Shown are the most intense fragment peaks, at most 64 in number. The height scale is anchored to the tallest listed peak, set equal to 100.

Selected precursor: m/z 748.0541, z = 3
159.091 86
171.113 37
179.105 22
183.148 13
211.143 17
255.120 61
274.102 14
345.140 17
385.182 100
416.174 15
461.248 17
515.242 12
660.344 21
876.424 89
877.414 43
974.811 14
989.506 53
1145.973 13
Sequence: AVSDAAAPLLGTWITDAQWQK 0.90
Mods: none | Theoretical neutral mass: 2241.1430 Da | Mass error: -1.1 ppm | Explained intensity: 61% | Bond coverage: 6 of 20 | Protein match: TOG domain-containing protein (CHLRE_14g633750v5, A0A2K3CZ10) | Order not shown by the fragments: A1-V2, S3-A6, A7-W13, T15-D16, A17-Q18, W19-K21
Fragment ions: imm(W) 159.09 | b2 171.11 | int. PL-CO 183.15 | int. PL 211.14 | int. SDA 274.10 | int. SDAA 345.14 | int. TDAQ 416.17 | y3 461.25 | b6 515.24 | y5 660.34 | y7 876.42 | y8 989.51

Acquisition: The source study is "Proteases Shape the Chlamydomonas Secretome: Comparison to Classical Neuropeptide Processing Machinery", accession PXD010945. Taxon: Chlamydomonas reinhardtii. Protein cleavage by trypsin. MS instrument: Orbitrap Fusion.